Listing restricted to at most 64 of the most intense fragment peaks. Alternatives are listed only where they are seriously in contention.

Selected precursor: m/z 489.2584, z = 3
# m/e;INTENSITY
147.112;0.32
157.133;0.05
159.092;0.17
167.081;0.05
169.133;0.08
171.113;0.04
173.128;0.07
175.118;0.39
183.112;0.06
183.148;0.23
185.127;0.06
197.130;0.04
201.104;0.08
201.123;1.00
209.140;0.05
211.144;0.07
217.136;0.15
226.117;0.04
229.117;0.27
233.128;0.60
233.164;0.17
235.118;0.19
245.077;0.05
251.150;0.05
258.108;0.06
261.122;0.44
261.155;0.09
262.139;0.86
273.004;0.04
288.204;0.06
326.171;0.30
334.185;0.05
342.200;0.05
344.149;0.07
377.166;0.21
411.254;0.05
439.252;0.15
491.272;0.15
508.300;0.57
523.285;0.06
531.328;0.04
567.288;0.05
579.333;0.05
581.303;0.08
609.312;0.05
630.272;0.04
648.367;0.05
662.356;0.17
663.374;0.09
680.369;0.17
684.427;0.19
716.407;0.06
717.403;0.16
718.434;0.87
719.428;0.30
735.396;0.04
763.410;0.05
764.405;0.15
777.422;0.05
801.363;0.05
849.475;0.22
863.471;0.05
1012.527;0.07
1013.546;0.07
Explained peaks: 175.118 -> y1 +R; 508.300 -> y4 +PHV; 718.434 -> y6 +PI; 849.475 -> y7 +M; 1012.527 -> y8 +Y; 229.117 -> b2 +DL; 491.272 -> y4-NH3; 201.123 -> a2; 334.185 -> PHV internal
Putative peptide: DLQPYMPIPHVR
Assignment confidence: 99%
Other contenders: n/a
Modifications: none; Chemical formula: C67H104N18O17S; Calculated mass: 1464.7548 Da; Intensity explained: 34%; Bond coverage: 6 of 11; Source protein: Inner nuclear membrane protein Man1 (LEMD3, Q9Y2U8); Location: 689-700

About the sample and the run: Derived from Homo sapiens. Conditions of this sample: material: primary meningeal cells; extract: tryptic digest, total proteome. Protease: trypsin. The mass spectrometer was Q Exactive HF.